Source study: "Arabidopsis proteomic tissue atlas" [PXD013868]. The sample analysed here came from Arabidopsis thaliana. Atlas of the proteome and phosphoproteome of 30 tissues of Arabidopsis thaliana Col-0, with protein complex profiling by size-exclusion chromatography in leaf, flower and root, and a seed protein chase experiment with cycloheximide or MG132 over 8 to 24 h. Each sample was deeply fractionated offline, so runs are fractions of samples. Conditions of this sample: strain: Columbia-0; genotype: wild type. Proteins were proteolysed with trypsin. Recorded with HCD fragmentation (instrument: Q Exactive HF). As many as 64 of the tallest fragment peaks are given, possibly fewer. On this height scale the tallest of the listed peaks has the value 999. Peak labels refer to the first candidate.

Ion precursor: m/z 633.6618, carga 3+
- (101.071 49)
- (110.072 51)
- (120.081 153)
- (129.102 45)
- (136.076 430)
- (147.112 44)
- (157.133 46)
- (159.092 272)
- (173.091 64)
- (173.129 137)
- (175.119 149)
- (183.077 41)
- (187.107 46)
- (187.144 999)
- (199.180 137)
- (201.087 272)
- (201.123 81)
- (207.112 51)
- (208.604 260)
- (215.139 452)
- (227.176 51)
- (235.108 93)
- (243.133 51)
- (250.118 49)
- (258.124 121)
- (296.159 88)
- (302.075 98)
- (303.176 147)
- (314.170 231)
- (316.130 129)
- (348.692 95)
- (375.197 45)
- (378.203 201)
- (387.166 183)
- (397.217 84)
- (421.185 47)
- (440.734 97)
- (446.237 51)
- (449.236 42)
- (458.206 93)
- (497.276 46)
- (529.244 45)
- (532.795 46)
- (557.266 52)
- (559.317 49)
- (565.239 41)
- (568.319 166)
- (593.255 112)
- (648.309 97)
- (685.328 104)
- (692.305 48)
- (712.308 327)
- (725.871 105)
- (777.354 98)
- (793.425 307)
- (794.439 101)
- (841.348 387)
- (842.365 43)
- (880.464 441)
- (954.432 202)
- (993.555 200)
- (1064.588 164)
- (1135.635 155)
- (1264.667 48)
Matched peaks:
* 175.119 = y1 +R
* 375.197 = y3 +AE
* 446.237 = y4 +A
* 559.317 = y5 +L
* 348.692 = y6 2+ +H
* 793.425 = y7 +P
* 397.217 = y7 2+
* 880.464 = y8 +S
* 440.734 = y8 2+
* 993.555 = y9 +I
* 497.276 = y9 2+
* 1064.588 = y10 +A
* 532.795 = y10 2+
* 1135.635 = y11 +A
* 568.319 = y11 2+
* 1264.667 = y12 +E
* 725.871 = y13 2+ +W
* 215.139 = b2 +TL
* 378.203 = b3 +Y
* 449.236 = b4 +A
* 187.144 = a2
* 173.091 = internal EA-CO
* 173.129 = internal IS-CO
* 183.077 = internal EA-H2O
* 201.087 = internal EA
* 201.123 = internal IS
* 207.112 = internal YA-CO
* 235.108 = internal YA
* 258.124 = internal AW
* 316.130 = internal WE
* 387.166 = internal AWE
* 421.185 = internal YAW
* 458.206 = internal AWEA
* 110.072 = immonium H
* 136.076 = immonium Y
* 159.092 = immonium W
Best hit: TLYAWEAAISPHLAAER, 99%
Modifications: none
Chemical formula: C87H131N23O25
Precursor mass error: -2.7 ppm
Explained intensity: 66%